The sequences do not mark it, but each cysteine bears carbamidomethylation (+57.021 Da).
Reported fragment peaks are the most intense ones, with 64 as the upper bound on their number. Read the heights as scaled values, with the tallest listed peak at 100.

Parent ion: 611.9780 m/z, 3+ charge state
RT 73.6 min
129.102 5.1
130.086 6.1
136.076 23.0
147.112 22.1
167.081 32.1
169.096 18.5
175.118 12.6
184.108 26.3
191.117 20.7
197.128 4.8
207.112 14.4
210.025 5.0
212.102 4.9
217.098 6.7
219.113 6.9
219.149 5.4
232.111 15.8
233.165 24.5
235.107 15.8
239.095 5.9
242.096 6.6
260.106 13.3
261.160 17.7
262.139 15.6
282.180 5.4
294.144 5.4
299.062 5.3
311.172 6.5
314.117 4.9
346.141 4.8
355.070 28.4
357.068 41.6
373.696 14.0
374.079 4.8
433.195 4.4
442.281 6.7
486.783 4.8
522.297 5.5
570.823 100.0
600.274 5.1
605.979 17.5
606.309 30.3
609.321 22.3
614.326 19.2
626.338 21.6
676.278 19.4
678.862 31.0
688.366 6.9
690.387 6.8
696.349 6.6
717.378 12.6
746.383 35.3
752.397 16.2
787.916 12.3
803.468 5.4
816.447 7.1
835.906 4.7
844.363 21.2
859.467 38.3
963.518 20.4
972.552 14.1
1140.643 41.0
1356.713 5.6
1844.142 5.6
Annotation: y1 147.112 | y2 262.139 | y4 522.297 | y5 609.321 | y6 746.383 | y6^2 373.696 | y7 859.467 | y8 972.552 | y8^2 486.783 | y10 1140.643 | y10^2 570.823 | y12 1356.713 | y12^2 678.862 | y13^2 752.397 | y14^2 787.916 | b2 260.106 | y1-H2O 129.102 | y1-NH3 130.086 | y11-H2O^2 626.338 | b2-H2O 242.096 | b3-NH3 314.117 | b6-H2O 676.278 | b8-H2O 844.363 | b15-NH3^2 835.906 | a2 232.111 | precursor-H2O^3 605.979 | precursor-NH3^3 606.309 | internal PA 169.096 | internal AF-CO 191.117 | internal FS-CO 207.112 | internal FS-H2O 217.098 | internal AF 219.113 | internal FL-CO 233.165 | internal FS 235.107 | internal FL 261.160 | internal PAI 282.180
Leading candidate: QMAFSEPAILHSFLDK, almost certain, 99%
Formula: C84H128N20O24S; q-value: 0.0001; Protein match: Uroporphyrinogen decarboxylase (hemE, P54224); Position in protein: 170-185; Protein's organism: Synechocystis sp.; Neutral mass: 1832.912 Da

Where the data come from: The material is from Synechocystis sp. PCC 6803 substr. GT-S. Sample conditions: treatment: BS3 chemical cross-linking. Proteins were digested with trypsin. Acquisition instrument: Q Exactive HF.